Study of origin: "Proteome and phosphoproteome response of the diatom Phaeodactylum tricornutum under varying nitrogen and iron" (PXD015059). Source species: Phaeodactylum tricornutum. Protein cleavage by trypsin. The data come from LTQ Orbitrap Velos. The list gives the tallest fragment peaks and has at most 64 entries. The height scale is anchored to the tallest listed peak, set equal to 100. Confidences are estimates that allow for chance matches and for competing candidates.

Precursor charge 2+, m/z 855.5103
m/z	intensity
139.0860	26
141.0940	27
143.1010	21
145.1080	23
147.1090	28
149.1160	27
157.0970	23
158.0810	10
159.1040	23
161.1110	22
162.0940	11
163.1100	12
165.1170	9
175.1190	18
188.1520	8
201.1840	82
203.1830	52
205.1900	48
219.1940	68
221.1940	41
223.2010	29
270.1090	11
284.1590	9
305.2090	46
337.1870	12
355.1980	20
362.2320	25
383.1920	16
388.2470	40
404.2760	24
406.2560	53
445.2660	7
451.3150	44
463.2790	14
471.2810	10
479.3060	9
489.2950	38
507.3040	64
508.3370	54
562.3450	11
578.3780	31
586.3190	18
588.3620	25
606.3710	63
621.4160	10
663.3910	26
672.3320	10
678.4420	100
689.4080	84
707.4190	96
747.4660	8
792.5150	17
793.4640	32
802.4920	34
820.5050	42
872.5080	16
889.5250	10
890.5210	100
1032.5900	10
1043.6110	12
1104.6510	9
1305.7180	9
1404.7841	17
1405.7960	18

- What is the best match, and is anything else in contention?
  [iTRAQ8plex]-TTVTLPN[Deamidated]GIGK[iTRAQ8plex] (confidence 0.99)

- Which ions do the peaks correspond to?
  451.3150 [y1]; 508.3370 [y2]; 621.4160 [y3]; 678.4420 [y4]; 793.4640 [y5]; 890.5210 [y6]; 1104.6510 [y8]; 406.2560 [b1]; 507.3040 [b2]; 606.3710 [b3]; 707.4190 [b4]; 820.5050 [b5]; 1032.5900 [b7]; 489.2950 [b2-H2O]; 588.3620 [b3-H2O]; 689.4080 [b4-H2O]; 802.4920 [b5-H2O]; 479.3060 [a2]; 578.3780 [a3]; 270.1090 [internal PN[Deamidated]G]; 383.1920 [internal LPN[Deamidated]G]; 305.2090 [intact tag]